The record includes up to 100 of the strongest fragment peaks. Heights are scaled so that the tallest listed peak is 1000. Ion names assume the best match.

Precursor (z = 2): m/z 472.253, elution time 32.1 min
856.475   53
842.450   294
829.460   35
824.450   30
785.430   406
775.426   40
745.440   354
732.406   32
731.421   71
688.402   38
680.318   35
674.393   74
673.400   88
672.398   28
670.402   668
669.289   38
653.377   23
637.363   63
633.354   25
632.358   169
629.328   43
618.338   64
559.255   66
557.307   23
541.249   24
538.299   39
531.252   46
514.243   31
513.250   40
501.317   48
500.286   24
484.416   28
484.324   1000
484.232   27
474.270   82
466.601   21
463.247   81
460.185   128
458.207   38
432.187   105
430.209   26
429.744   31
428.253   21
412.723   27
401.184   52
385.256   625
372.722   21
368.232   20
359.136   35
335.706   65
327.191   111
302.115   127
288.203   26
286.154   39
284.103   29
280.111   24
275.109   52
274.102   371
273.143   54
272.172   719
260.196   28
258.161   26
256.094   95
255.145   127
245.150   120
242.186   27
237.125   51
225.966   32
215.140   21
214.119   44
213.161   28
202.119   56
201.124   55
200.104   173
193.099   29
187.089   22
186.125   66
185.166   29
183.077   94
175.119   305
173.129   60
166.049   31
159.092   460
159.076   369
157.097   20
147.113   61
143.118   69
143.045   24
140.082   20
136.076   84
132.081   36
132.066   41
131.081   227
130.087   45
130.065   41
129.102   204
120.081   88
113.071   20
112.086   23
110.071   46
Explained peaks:
  112.086 R-17 immonium
  131.081 a2
  159.076 b2
  159.092 W immonium
  175.119 y1
  185.166 int VI-28
  213.161 int VI
  255.145 y2-17
  256.094 b3-18
  258.161 int WV-28
  272.172 y2
  274.102 b3
  286.154 int WV
  302.115 int DW
  327.191 y5-17^2+
  335.706 y5^2+
  359.136 int GDW
  368.232 y3-17
  385.256 y3
  401.184 int DWV
  412.723 y7-18^2+
  432.187 a4
  458.207 int GDWV
  460.185 b4
  463.247 prec-18^2+
  484.324 y4
  559.255 b5
  653.377 y5-17
  670.402 y5
  785.430 y6
  842.450 y7
Candidate: TGDWVIPR
Chance of being right: 0.99
Mods: none | Molecular formula: C43H66N12O12 | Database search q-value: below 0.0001 | Measured neutral mass: 942.491 Da

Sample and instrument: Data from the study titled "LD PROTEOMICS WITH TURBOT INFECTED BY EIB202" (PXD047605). The biological source of the sample is Scophthalmus maximus. Peptides were generated by digestion with trypsin. How were the spectra acquired? On Q Exactive HF, using HCD.